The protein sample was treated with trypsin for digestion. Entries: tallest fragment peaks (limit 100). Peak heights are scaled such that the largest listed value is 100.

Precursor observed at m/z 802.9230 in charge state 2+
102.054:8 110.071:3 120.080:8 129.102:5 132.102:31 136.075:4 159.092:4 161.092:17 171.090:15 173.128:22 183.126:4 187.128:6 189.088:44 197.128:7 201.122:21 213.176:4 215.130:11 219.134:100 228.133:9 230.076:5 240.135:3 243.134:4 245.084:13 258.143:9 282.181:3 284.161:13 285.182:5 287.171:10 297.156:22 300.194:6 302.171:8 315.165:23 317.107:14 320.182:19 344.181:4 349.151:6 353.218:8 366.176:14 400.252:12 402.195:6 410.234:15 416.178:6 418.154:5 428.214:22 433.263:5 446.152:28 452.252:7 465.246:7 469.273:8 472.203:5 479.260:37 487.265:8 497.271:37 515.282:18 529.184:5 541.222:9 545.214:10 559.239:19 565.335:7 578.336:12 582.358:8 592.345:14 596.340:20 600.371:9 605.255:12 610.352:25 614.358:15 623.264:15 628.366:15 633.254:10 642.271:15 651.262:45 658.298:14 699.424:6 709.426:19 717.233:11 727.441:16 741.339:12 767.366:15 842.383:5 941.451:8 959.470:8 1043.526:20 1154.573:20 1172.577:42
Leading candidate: IGGSLSIVSNDELTSL
P(correct): 99%
Modified residues: none
Elemental formula: C68H117N17O27
Intensity explained: 48%
Backbone bonds with an ion: 10 of 15
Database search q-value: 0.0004
Order not shown by the fragments: I1-G3, L5-S6, S9-D11
Marked peaks: 102.054 (imm(E)), 132.102 (y1), 201.122 (y2-H2O), 219.134 (y2), 228.133 (b3), 240.135 (int(GSL-H2O)), 258.143 (int(GSL)), 282.181 (int(SIV-H2O)), 287.171 (a4), 297.156 (b4-H2O), 300.194 (int(SIV)), 302.171 (y3-H2O), 315.165 (b4), 317.107 (int(SND)), 320.182 (y3), 344.181 (int(ELT)), 410.234 (b5-H2O), 416.178 (int(VSND)), 433.263 (y4), 446.152 (int(SNDE)), 472.203 (int(NDEL)), 497.271 (b6-H2O), 515.282 (b6), 600.371 (a7), 610.352 (b7-H2O), 628.366 (b7), 709.426 (b8-H2O), 727.441 (b8), 959.470 (y9-H2O), 1043.526 (b11), 1154.573 (b12-H2O), 1172.577 (b12)